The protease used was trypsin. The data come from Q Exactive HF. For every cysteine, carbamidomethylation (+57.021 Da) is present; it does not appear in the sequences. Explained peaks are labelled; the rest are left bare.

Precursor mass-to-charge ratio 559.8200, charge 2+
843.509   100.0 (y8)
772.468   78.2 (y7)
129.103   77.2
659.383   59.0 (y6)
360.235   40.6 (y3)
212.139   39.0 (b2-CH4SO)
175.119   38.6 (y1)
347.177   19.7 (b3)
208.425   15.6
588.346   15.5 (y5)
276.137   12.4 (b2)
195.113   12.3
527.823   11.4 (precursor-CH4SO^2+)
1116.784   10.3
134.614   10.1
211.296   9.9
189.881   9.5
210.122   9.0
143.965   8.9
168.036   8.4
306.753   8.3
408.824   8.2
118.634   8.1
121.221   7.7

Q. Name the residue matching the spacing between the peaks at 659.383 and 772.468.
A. Measured gap 113.085 versus residue mass 113.084: a match to leucine or isoleucine (L/I).

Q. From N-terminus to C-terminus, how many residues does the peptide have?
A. It contains 10 residues.

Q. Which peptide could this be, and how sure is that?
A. M[+15.9949]KALAVEGKR (99%)

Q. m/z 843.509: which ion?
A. m/z 843.509 is identified as y8, representing the last 8 residues (ALAVEGKR), charge 1+.

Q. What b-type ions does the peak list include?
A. b2 and b3.

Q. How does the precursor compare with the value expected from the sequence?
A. The error is -2.1 ppm, given a calculated m/z of 559.8212.